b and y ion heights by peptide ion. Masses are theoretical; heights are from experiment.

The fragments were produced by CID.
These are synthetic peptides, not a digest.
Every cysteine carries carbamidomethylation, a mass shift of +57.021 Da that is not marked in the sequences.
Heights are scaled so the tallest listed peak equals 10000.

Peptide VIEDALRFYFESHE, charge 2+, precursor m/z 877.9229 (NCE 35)
  mz 285.119 intensity 1400 <y2>
  mz 372.151 intensity 2500 <y3>
  mz 399.229 intensity 100 <b7 2+>
  mz 457.229 intensity 300 <b4>
  mz 472.764 intensity 300 <b8 2+>
  mz 501.194 intensity 1400 <y4>
  mz 528.266 intensity 400 <b5>
  mz 554.295 intensity 100 <b9 2+>
  mz 557.751 intensity 100 <y8 2+>
  mz 614.293 intensity 200 <y9 2+>
  mz 627.830 intensity 200 <b10 2+>
  mz 641.350 intensity 900 <b6>
  mz 648.262 intensity 3000 <y5>
  mz 649.812 intensity 3000 <y10 2+>
  mz 692.351 intensity 200 <b11 2+>
  mz 707.325 intensity 1700 <y11 2+>
  mz 735.867 intensity 200 <b12 2+>
  mz 771.847 intensity 3201 <y12 2+>
  mz 797.452 intensity 3201 <b7>
  mz 804.396 intensity 3899 <b13 2+>
  mz 811.326 intensity 1899 <y6>
  mz 828.389 intensity 1000 <y13 2+>
  mz 944.520 intensity 2200 <b8>
  mz 958.394 intensity 2100 <y7>
  mz 1107.583 intensity 6401 <b9>
  mz 1114.495 intensity 1801 <y8>
  mz 1227.579 intensity 1100 <y9>
  mz 1254.652 intensity 4600 <b10>
  mz 1298.616 intensity 900 <y10>
  mz 1383.694 intensity 10000 <b11>
  mz 1413.643 intensity 700 <y11>
  mz 1470.726 intensity 8799 <b12>
  mz 1542.686 intensity 900 <y12>

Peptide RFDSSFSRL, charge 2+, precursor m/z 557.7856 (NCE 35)
  mz 304.177 intensity 870 <b2>
  mz 419.204 intensity 9131 <b3>
  mz 492.238 intensity 10000 <b8 2+>
  mz 506.236 intensity 435 <b4>
  mz 593.268 intensity 870 <b5>
  mz 696.367 intensity 9131 <y6>
  mz 740.336 intensity 2174 <b6>
  mz 811.394 intensity 1305 <y7>
  mz 827.368 intensity 1305 <b7>
  mz 958.463 intensity 1305 <y8>

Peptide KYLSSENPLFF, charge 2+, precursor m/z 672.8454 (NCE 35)
  mz 313.155 intensity 3999 <y2>
  mz 405.250 intensity 500 <b3>
  mz 460.230 intensity 300 <b8 2+>
  mz 492.282 intensity 500 <b4>
  mz 516.772 intensity 800 <b9 2+>
  mz 523.292 intensity 2000 <y4>
  mz 579.314 intensity 200 <b5>
  mz 590.306 intensity 10000 <b10 2+>
  mz 637.334 intensity 500 <y5>
  mz 708.356 intensity 600 <b6>
  mz 822.399 intensity 2300 <b7>
  mz 853.409 intensity 300 <y7>
  mz 919.452 intensity 100 <b8>
  mz 940.441 intensity 600 <y8>
  mz 1032.536 intensity 6699 <b9>
  mz 1053.525 intensity 200 <y9>
  mz 1179.604 intensity 1000 <b10>

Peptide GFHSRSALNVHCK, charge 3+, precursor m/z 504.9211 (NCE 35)
  mz 205.097 intensity 378 <b2>
  mz 222.605 intensity 189 <y3 2+>
  mz 272.139 intensity 755 <y4 2+>
  mz 293.148 intensity 378 <b5 2+>
  mz 307.143 intensity 2265 <y2>
  mz 329.160 intensity 378 <y5 2+>
  mz 336.664 intensity 378 <b6 2+>
  mz 342.156 intensity 1132 <b3>
  mz 372.183 intensity 2076 <b7 2+>
  mz 385.703 intensity 755 <y6 2+>
  mz 421.221 intensity 378 <y7 2+>
  mz 429.188 intensity 3021 <b4>
  mz 444.202 intensity 2643 <y3>
  mz 464.737 intensity 378 <y8 2+>
  mz 485.746 intensity 4908 <b9 2+>
  mz 535.281 intensity 2265 <b10 2+>
  mz 542.788 intensity 566 <y9 2+>
  mz 543.271 intensity 1510 <y4>
  mz 585.289 intensity 189 <b5>
  mz 586.304 intensity 8493 <y10 2+>
  mz 603.810 intensity 2832 <b11 2+>
  mz 654.833 intensity 10000 <y11 2+>
  mz 657.314 intensity 3963 <y5>
  mz 672.321 intensity 378 <b6>
  mz 683.825 intensity 1887 <b12 2+>
  mz 728.367 intensity 378 <y12 2+>
  mz 743.358 intensity 944 <b7>
  mz 770.398 intensity 755 <y6>
  mz 841.435 intensity 378 <y7>
  mz 856.442 intensity 378 <b8>
  mz 1069.554 intensity 755 <b10>

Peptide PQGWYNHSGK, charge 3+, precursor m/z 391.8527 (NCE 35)
  mz 147.113 intensity 182 <y1>
  mz 204.134 intensity 182 <y2>
  mz 214.616 intensity 728 <y4 2+>
  mz 226.119 intensity 2000 <b2>
  mz 271.638 intensity 545 <y5 2+>
  mz 291.166 intensity 1637 <y3>
  mz 353.169 intensity 728 <y6 2+>
  mz 428.225 intensity 1818 <y4>
  mz 442.196 intensity 1091 <b7 2+>
  mz 446.209 intensity 364 <y7 2+>
  mz 469.219 intensity 545 <b4>
  mz 474.720 intensity 10000 <y8 2+>
  mz 485.712 intensity 364 <b8 2+>
  mz 514.223 intensity 364 <b9 2+>
  mz 538.749 intensity 1637 <y9 2+>
  mz 542.268 intensity 1091 <y5>
  mz 632.283 intensity 364 <b5>
  mz 705.331 intensity 909 <y6>
  mz 746.326 intensity 364 <b6>

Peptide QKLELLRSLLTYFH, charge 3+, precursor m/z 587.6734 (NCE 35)
  mz 257.161 intensity 200 <b2>
  mz 303.145 intensity 600 <y2>
  mz 441.282 intensity 200 <b7 2+>
  mz 466.208 intensity 400 <y3>
  mz 484.798 intensity 200 <b8 2+>
  mz 499.287 intensity 200 <b4>
  mz 518.782 intensity 400 <y8 2+>
  mz 541.340 intensity 500 <b9 2+>
  mz 567.256 intensity 1100 <y4>
  mz 575.324 intensity 300 <y9 2+>
  mz 597.882 intensity 400 <b10 2+>
  mz 631.866 intensity 600 <y10 2+>
  mz 648.406 intensity 800 <b11 2+>
  mz 680.340 intensity 600 <y5>
  mz 696.388 intensity 1500 <y11 2+>
  mz 725.456 intensity 100 <b6>
  mz 729.938 intensity 2200 <b12 2+>
  mz 752.930 intensity 7100 <y12 2+>
  mz 793.424 intensity 100 <y6>
  mz 803.472 intensity 4900 <b13 2+>
  mz 816.977 intensity 10000 <y13 2+>
  mz 880.456 intensity 200 <y7>
  mz 881.557 intensity 200 <b7>

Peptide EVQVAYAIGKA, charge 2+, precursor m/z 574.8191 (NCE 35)
  mz 218.150 intensity 800 <y2>
  mz 229.118 intensity 800 <b2>
  mz 230.150 intensity 200 <y5 2+>
  mz 275.171 intensity 5498 <y3>
  mz 311.682 intensity 300 <y6 2+>
  mz 357.177 intensity 1500 <b3>
  mz 388.255 intensity 4900 <y4>
  mz 456.245 intensity 3301 <b4>
  mz 459.293 intensity 6602 <y5>
  mz 460.764 intensity 1300 <y9 2+>
  mz 510.298 intensity 2400 <y10 2+>
  mz 527.282 intensity 4199 <b5>
  mz 530.295 intensity 5801 <b10 2+>
  mz 622.356 intensity 7402 <y6>
  mz 690.346 intensity 9902 <b6>
  mz 693.393 intensity 10000 <y7>
  mz 761.383 intensity 2900 <b7>
  mz 792.461 intensity 4500 <y8>
  mz 874.467 intensity 7402 <b8>
  mz 920.520 intensity 3501 <y9>
  mz 931.488 intensity 2400 <b9>
  mz 1059.583 intensity 100 <b10>

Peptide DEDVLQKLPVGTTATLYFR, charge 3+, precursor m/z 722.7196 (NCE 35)
  mz 245.077 intensity 444 <b2>
  mz 322.187 intensity 1111 <y2>
  mz 360.104 intensity 1777 <b3>
  mz 414.709 intensity 222 <b7 2+>
  mz 459.172 intensity 1777 <b4>
  mz 471.251 intensity 1111 <b8 2+>
  mz 485.251 intensity 6221 <y3>
  mz 486.761 intensity 2000 <y8 2+>
  mz 519.777 intensity 2000 <b9 2+>
  mz 569.311 intensity 2444 <b10 2+>
  mz 572.256 intensity 1555 <b5>
  mz 598.335 intensity 3999 <y4>
  mz 613.332 intensity 4221 <y11 2+>
  mz 648.346 intensity 2000 <b12 2+>
  mz 669.874 intensity 667 <y12 2+>
  mz 699.382 intensity 10000 <y5>
  mz 700.315 intensity 4666 <b6>
  mz 733.922 intensity 2000 <y13 2+>
  mz 770.420 intensity 5112 <y6>
  mz 784.912 intensity 1111 <b15 2+>
  mz 797.951 intensity 2222 <y14 2+>
  mz 828.410 intensity 1777 <b7>
  mz 841.454 intensity 3777 <b16 2+>
  mz 854.493 intensity 4443 <y15 2+>
  mz 871.467 intensity 2000 <y7>
  mz 904.027 intensity 444 <y16 2+>
  mz 922.986 intensity 889 <b17 2+>
  mz 941.494 intensity 6001 <b8>
  mz 961.541 intensity 1111 <y17 2+>
  mz 972.515 intensity 1333 <y8>
  mz 996.520 intensity 1111 <b18 2+>
  mz 1029.536 intensity 2666 <y9>
  mz 1128.605 intensity 444 <y10>
  mz 1137.615 intensity 1333 <b10>
  mz 1194.636 intensity 222 <b11>
  mz 1225.658 intensity 1111 <y11>

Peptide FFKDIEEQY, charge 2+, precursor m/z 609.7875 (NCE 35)
  mz 182.081 intensity 1300 <y1>
  mz 295.144 intensity 2000 <b2>
  mz 310.140 intensity 2200 <y2>
  mz 390.700 intensity 100 <b6 2+>
  mz 423.239 intensity 1300 <b3>
  mz 439.182 intensity 1600 <y3>
  mz 455.221 intensity 1300 <b7 2+>
  mz 462.719 intensity 1000 <y7 2+>
  mz 519.251 intensity 10000 <b8 2+>
  mz 536.253 intensity 200 <y8 2+>
  mz 538.266 intensity 700 <b4>
  mz 568.225 intensity 2600 <y4>
  mz 651.350 intensity 6001 <b5>
  mz 681.309 intensity 400 <y5>
  mz 780.393 intensity 5298 <b6>
  mz 796.336 intensity 1600 <y6>
  mz 909.435 intensity 6099 <b7>
  mz 924.431 intensity 4800 <y7>
  mz 1037.494 intensity 6001 <b8>
  mz 1071.499 intensity 400 <y8>

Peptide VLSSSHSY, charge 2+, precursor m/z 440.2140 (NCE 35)
  mz 182.081 intensity 200 <y1>
  mz 213.160 intensity 3301 <b2>
  mz 269.113 intensity 200 <y2>
  mz 300.192 intensity 300 <b3>
  mz 493.204 intensity 200 <y4>
  mz 580.236 intensity 500 <y5>
  mz 611.315 intensity 200 <b6>
  mz 667.268 intensity 10000 <y6>
  mz 698.347 intensity 300 <b7>
  mz 780.352 intensity 300 <y7>